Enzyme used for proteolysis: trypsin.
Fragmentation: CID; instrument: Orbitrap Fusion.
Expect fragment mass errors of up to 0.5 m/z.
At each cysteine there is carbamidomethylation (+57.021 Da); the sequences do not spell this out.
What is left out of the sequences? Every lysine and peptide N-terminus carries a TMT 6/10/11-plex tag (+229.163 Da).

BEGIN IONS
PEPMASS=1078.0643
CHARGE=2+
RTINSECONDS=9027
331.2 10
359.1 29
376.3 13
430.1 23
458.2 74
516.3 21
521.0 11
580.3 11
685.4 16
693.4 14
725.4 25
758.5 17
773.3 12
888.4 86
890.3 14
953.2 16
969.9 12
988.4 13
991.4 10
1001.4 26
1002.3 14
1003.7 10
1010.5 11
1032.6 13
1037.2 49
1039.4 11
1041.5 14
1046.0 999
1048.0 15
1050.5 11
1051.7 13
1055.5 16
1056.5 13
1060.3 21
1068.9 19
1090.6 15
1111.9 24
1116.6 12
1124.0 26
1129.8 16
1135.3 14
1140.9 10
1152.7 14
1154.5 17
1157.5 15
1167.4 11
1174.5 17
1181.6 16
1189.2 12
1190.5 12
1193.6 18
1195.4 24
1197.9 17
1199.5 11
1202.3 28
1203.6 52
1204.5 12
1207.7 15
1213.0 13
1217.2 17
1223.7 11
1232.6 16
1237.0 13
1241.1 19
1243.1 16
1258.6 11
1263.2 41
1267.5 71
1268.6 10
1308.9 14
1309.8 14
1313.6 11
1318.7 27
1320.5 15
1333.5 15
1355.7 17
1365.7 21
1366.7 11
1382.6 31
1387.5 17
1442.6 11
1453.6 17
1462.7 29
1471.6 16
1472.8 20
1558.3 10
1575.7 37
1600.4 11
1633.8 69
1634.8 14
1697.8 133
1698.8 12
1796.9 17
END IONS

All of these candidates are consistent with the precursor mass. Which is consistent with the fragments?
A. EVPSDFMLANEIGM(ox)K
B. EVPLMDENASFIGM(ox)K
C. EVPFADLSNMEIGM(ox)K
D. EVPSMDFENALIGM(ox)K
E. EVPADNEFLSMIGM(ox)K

Option: C; peptide: EVPFADLSNMEIGM(ox)K. b and y ions matched in the spectrum: 11 for A, 11 for B, 20 for C, 15 for D and 10 for E.

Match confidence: near certain
Peak identities: 1267.5 -> y9, 1382.6 -> y10, 1697.8 -> y13, 458.2 -> b2, 888.4 -> b6, 1001.4 -> b7, 1462.7 -> b11, 1575.7 -> b12, 430.1 -> a2, 1002.3 -> b7 iso1, 1268.6 -> y9 iso1, 1698.8 -> y13 iso1